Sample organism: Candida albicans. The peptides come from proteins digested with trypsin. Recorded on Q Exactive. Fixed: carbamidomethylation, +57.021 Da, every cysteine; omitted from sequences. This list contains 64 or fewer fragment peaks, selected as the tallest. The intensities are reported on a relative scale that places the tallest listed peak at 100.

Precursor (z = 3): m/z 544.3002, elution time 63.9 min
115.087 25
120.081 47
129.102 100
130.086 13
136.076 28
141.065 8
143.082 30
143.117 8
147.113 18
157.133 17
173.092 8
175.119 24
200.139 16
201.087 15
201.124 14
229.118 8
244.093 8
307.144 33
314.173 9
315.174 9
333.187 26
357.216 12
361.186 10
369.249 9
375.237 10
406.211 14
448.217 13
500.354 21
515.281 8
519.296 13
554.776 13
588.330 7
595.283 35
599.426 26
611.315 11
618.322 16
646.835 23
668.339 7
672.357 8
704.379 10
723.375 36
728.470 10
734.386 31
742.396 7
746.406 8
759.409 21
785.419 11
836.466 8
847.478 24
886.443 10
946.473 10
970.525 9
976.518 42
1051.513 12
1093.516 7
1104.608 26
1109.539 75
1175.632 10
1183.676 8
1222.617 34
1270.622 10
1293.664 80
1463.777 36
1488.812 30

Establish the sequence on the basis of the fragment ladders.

Precursor at m/z 544.3002 and 3+, hence neutral mass 1629.879 Da.

y series, reading in from the C-terminus, initial value water plus a proton (19.018):
y1 147.113: +128.095 = K
y2 307.144: +160.031 = C(+57.02)
y3 406.211: +99.067 = V
y4 519.296: +113.085 = L/I
y6 734.386: +215.090 = perhaps N + T, or Q + S (order unknown)
y7 847.478: +113.092 = L/I
y8 976.518: +129.040 = E
y9 1104.608: +128.090 = K
y? 1488.812: +384.204 = a gap, left open
Mass difference, last y ion to MH+: 142.07 = a gap consistent with A + A

Together the steps give (142.07 Da)(384.204 Da)KEL(215.090 Da)LVCK, with each open stretch written as its mass. Leu and Ile weigh the same, so both are written L.

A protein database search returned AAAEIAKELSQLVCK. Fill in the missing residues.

- AA: calculated 142.074, observed 142.07
- AEIA: calculated 384.201, observed 384.204
- SQ: calculated 215.091, observed 215.090
Calculated mass 1629.876 Da; observed 1629.879 Da.

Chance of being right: 99%
Peaks accounted for: 115.087 a(2); 129.102 y(1)-H2O; 130.086 y(1)-NH3; 143.082 b(2); 147.113 y(1); 307.144 y(2); 314.173 int(AEI); 406.211 y(3); 519.296 y(4); 588.330 y(10)²⁺; 734.386 y(6); 847.478 y(7); 976.518 y(8); 1104.608 y(9); 1488.812 y(13)